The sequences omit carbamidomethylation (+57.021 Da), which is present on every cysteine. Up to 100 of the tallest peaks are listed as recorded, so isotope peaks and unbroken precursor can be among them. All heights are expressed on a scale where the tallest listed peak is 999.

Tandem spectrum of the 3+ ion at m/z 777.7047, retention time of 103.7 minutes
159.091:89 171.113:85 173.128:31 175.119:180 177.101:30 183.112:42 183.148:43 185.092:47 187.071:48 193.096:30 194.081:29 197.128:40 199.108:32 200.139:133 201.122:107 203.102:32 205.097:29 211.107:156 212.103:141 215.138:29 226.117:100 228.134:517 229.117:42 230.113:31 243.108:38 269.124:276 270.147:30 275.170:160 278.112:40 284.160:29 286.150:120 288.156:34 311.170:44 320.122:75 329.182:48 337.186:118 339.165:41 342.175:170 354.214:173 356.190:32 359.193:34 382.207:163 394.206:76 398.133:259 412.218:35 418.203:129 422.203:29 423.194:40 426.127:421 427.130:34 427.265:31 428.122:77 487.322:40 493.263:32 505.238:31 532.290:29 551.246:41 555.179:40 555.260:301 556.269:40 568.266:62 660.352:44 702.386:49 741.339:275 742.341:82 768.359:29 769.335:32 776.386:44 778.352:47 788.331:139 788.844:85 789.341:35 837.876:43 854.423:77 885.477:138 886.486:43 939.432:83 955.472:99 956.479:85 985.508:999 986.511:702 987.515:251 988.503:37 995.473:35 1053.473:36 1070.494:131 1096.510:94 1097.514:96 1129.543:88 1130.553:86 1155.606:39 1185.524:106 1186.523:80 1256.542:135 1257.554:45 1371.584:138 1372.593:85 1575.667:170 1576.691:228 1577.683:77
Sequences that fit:
* VQNLTTVGFDADDTLWHNER | 99%
Molecular formula: C101H151N29O35
Theoretical neutral mass: 2330.0927 Da
Mass error: -0.2 ppm
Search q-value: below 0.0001
Protein match: Hydrolase, haloacid delahogenase-like family (SPO3657, Q5LMA6)
Location: 11-30
Species: Ruegeria pomeroyi
Observed mass: 2330.092 Da
Matched peaks:
159.091 imm(W)
175.119 y1+
200.139 a2+
211.107 b2-NH3+
228.134 b2+
286.150 y2-H2O+
311.170 int NLT-H2O
320.122 int GFD
329.182 int NLT
342.175 b3+
356.190 int QNL
359.193 int TTVG
418.203 y3+
555.260 y4+
556.269 y4+ M+1
741.339 y5+
742.341 y5+ M+1
788.331 y13++
837.876 y14++
854.423 y6+
955.472 y7+
956.479 y7+ M+1
995.473 y17++
1053.473 y8-NH3+
1070.494 y8+
1129.543 b11-NH3+
1130.553 b11-NH3+ M+1
1185.524 y9+
1186.523 y9+ M+1
1371.584 y11+
1372.593 y11+ M+1
1575.667 y13+

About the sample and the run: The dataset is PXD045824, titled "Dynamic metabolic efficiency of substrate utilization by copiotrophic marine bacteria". Species listed for the study: Alteromonas macleodii and Ruegeria pomeroyi DSS-3. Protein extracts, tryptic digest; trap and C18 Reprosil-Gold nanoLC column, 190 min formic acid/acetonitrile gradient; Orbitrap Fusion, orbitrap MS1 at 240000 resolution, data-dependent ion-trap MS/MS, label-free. Recorded for this sample: strain: DSS-3; material: cells; medium: acetate. Proteolytic enzyme: trypsin. MS/MS acquired on Orbitrap Fusion.